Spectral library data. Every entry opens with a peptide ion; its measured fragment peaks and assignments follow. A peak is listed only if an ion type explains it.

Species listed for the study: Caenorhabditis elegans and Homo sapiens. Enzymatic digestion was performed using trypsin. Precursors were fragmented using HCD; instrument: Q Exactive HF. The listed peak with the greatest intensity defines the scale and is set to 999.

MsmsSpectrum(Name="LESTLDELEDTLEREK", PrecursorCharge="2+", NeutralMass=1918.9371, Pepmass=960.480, peaks=[(147.113,337,"y1"),(171.076,125,"internal ST-H2O"),(189.087,162,"internal ST"),(201.124,147,"internal LD-CO"),(215.139,742,"a2"),(229.118,94,"internal LD"),(243.134,924,"b2"),(245.077,147,"internal DE"),(258.145,122,"y2-H2O"),(300.119,196,"internal EST-H2O"),(312.155,193,"b3-H2O"),(318.129,88,"internal EST"),(330.168,259,"b3"),(358.160,157,"internal LDE"),(413.202,351,"b4-H2O"),(431.216,161,"b4"),(432.256,260,"y3"),(459.205,92,"internal TLDE"),(561.295,154,"y4"),(659.323,104,"b6"),(674.386,100,"y5"),(745.366,180,"y12^2"),(775.432,540,"y6"),(839.412,263,"y14^2"),(890.463,358,"y7"),(895.431,107,"y15-NH3^2"),(951.461,112,"parent-H2O^2"),(1001.504,85,"y8-H2O"),(1019.505,626,"y8"),(1132.592,527,"y9"),(1243.604,149,"y10-H2O"),(1261.636,443,"y10"),(1358.632,148,"y11-H2O"),(1376.649,999,"y11"),(1489.733,294,"y12"),(1590.769,167,"y13"),(1677.817,267,"y14")])
Probability: 0.99

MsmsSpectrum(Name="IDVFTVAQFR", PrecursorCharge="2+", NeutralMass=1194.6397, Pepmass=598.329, peaks=[(84.045,84,"imm. Q-NH3"),(86.097,999,"imm. L/I"),(88.040,32,"imm. D"),(101.072,57,"imm. Q"),(120.081,771,"imm. F"),(158.093,52,"y1-NH3"),(175.119,195,"y1"),(201.123,234,"a2"),(229.118,288,"b2"),(305.163,27,"y2-NH3"),(322.188,28,"y2"),(328.187,85,"b3"),(521.281,106,"y4"),(620.353,133,"y5"),(721.398,222,"y6"),(868.471,199,"y7"),(967.536,72,"y8"),(1082.557,62,"y9")])
Probability: 0.99